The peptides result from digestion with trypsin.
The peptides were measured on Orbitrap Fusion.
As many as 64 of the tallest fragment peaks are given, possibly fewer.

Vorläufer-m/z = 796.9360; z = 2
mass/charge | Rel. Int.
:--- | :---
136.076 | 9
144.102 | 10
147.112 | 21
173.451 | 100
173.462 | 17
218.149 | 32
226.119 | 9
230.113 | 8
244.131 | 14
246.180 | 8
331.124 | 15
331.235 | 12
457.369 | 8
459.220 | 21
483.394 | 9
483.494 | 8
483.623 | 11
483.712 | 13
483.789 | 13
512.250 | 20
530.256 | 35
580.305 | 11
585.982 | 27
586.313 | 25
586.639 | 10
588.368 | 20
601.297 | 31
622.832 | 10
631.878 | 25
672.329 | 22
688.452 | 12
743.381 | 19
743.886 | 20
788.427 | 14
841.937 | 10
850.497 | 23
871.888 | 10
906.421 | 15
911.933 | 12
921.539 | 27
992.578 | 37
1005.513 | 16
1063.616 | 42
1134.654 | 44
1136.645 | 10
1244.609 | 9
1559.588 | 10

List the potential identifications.
TNDKAAAAYVGTVIAK
How sure: very high

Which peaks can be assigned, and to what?
147.112 (y1+) | 218.149 (y2+) | 331.235 (y3+) | 588.368 (y6+) | 850.497 (y8+) | 921.539 (y9+) | 992.578 (y10+) | 1063.616 (y11+) | 1134.654 (y12+) | 631.878 (y13++) | 331.124 (b3+) | 459.220 (b4+) | 530.256 (b5+) | 601.297 (b6+) | 672.329 (b7+) | 743.381 (b8+) | 906.421 (b9+) | 1005.513 (b10+) | 512.250 (b5-H2O+) | 1244.609 (b13-H2O+) | 788.427 (precursor-NH3++) | 244.131 (int DK) | 136.076 (imm. Y)

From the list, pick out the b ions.
b3, b4, b5, b6, b7, b8, b9 and b10.

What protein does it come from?
Large ribosomal subunit protein uL18 (rplR, A0A3E2V8X1, Enterocloster citroniae), residues 70 to 85; the same sequence is also encoded elsewhere (other genes: 2).